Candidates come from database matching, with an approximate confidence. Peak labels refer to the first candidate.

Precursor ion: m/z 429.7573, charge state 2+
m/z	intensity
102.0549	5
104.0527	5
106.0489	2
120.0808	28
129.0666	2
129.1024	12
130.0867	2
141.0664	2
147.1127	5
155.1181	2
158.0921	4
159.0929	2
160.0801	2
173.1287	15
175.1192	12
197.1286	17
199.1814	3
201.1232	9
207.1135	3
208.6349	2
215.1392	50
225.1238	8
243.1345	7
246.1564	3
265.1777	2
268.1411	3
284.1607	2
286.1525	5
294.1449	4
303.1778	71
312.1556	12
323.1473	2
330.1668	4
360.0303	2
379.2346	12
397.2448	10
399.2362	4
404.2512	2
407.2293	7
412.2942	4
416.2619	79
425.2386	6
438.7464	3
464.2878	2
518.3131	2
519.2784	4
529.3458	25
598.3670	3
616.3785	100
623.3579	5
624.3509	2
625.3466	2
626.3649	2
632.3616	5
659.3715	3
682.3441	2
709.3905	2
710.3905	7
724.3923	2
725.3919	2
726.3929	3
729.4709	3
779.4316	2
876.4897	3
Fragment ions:
y1 175.1192
y2 246.1564
y3 303.1778
y4 416.2619
y4++ 208.6349
y5 529.3458
y5++ 265.1777
y6 616.3785
b2 243.1345
b3 330.1668
y1-NH3 158.0921
y3-NH3 286.1525
y4-NH3 399.2362
y6-H2O 598.3670
b2-H2O 225.1238
b3-H2O 312.1556
b4-H2O 425.2386
a1 102.0549
a2 215.1392
internal-GA 129.0666
internal-LS-CO 173.1287
internal-LS 201.1232
ID: ELSLIGAR - very high
Mods: none | Chemical formula: C37H67N11O12 | Calculated mass: 857.4971 Da | Precursor mass error: +3.5 ppm | Matched intensity: 70% | Cleavages seen: 6 of 7 | Protein's organism: Cellulophaga lytica | Precursor neutral mass: 857.500 Da | Residues whose order the peaks leave open: E1-L2

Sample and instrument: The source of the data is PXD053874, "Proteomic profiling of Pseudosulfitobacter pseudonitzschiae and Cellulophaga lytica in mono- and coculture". Organisms in this study: Cellulophaga lytica and Pseudosulfitobacter pseudonitzschiae. Sample conditions: material: cells from agar colonies; medium: RMAR agar (1.2% agar). The protein sample was treated with trypsin for digestion. Setup: Orbitrap Exploris 480, HCD.